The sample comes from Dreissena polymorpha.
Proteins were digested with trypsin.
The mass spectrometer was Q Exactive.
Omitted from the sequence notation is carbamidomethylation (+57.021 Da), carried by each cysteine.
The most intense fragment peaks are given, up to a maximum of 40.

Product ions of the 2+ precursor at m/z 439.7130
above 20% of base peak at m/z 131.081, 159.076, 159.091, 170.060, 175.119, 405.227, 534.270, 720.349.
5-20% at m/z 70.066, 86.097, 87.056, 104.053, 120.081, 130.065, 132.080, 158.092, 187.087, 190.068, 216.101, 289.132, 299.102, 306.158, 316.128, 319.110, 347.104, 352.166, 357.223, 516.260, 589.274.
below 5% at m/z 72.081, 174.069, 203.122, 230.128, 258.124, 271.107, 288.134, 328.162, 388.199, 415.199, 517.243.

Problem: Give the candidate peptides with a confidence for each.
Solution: SAWEVMR, probability 0.99

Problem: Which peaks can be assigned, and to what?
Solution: y1+ (175.12), y2+ (306.16), y3+ (405.23), y4+ (534.27), y5+ (720.35), b2+ (159.08), y1-NH3+ (158.09), y2-NH3+ (289.13), y3-NH3+ (388.20), y4-H2O+ (516.26), y4-NH3+ (517.24), y5-NH3++ (352.17), a2+ (131.08), internal AW-CO (230.13), internal AW (258.12), internal WE-CO (288.13), internal WE (316.13), internal WEV (415.20), immonium V (72.08), immonium M (104.05), immonium W (159.09)

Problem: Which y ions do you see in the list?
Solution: y1, y2, y3, y4 and y5.

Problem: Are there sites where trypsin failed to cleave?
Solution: No missed cleavages.

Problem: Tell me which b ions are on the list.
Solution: b2.